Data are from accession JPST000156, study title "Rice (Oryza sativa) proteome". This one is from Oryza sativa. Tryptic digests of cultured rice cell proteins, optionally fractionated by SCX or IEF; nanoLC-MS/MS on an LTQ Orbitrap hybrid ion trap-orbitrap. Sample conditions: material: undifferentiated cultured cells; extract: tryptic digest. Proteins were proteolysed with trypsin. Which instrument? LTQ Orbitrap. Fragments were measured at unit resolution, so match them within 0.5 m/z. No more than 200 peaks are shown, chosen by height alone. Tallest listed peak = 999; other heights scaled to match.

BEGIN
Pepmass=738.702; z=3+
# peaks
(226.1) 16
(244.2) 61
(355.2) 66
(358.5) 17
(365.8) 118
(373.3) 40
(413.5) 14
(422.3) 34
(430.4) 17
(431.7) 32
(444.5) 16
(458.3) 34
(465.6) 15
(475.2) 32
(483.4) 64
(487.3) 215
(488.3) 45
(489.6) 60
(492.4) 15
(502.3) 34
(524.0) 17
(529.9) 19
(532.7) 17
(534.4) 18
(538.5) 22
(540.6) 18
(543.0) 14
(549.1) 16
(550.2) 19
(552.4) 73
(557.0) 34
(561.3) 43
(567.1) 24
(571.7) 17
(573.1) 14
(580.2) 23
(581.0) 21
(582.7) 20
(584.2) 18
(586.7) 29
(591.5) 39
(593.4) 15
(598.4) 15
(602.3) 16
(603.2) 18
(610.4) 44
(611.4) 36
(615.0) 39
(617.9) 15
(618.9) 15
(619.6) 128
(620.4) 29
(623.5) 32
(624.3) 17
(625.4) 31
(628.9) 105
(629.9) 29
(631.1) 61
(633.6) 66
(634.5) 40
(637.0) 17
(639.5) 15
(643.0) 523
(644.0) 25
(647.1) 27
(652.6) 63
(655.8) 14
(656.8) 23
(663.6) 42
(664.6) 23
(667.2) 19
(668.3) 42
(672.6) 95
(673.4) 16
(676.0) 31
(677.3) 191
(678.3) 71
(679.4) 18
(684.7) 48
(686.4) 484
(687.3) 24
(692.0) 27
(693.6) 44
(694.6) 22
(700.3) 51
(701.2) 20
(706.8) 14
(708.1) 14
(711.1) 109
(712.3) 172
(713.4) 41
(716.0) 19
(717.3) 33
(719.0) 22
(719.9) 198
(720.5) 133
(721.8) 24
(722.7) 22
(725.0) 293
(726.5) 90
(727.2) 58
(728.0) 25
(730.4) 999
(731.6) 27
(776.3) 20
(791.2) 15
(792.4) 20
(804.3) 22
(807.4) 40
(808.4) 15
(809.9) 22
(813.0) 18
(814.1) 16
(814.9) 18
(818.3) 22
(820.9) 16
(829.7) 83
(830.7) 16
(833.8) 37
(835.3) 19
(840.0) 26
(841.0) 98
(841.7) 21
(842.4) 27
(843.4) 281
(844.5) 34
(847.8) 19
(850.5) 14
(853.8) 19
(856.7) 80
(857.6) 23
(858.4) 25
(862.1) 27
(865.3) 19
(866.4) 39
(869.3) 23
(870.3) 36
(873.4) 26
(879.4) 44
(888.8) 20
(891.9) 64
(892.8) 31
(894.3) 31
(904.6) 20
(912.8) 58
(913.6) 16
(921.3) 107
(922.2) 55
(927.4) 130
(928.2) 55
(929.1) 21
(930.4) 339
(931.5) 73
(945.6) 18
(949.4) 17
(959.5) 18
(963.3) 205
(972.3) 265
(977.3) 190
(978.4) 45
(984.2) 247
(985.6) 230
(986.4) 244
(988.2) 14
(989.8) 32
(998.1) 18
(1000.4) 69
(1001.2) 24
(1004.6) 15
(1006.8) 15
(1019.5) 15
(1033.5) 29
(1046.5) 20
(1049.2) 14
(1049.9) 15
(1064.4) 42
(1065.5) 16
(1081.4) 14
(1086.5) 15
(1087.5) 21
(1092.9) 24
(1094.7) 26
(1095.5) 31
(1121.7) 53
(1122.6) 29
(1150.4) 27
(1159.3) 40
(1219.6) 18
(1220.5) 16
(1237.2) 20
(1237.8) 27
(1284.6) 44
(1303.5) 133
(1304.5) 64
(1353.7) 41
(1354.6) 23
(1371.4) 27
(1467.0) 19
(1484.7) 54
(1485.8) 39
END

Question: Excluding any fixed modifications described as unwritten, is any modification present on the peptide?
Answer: Negative.

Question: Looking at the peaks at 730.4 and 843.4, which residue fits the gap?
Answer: gap=113.0; residue=leucine or isoleucine (L/I); residue mass=113.1

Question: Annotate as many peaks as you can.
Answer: 365.8 is y(6)^2+ | 373.3 is y(3) | 458.3 is b(4) | 502.3 is y(4) | 619.6 is y(11)^2+ | 643.0 is b(12)^2+ | 677.3 is b(13)-H2O^2+ | 686.4 is b(13)^2+ | 712.3 is y(6)-H2O | 713.4 is y(6)-H2O 13C | 730.4 is y(6) | 829.7 is y(15)^2+ | 843.4 is y(7) | 844.5 is y(7) 13C | 856.7 is b(16)^2+ | 921.3 is b(17)^2+ | 930.4 is y(8) | 931.5 is y(8) 13C | 963.3 is y(17)-H2O^2+ or y(17)-NH3^2+ | 972.3 is y(17)^2+ | 977.3 is b(18)-H2O^2+ or b(9) | 986.4 is b(18)^2+ | 1121.7 is b(11) | 1122.6 is b(11) 13C | 1150.4 is y(10) | 1284.6 is b(12) | 1484.7 is b(14) | 1485.8 is b(14) 13C

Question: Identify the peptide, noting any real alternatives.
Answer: DGVWVGHLLSGYSLPMEEPK (99%)

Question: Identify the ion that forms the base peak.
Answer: At m/z 730.4 the ion is y(6), which denotes the last 6 residues (PMEEPK), charge 1+.

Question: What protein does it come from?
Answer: Os08g0339200 protein (Os08g0339200, Q6Z0F0), residues 228 to 247.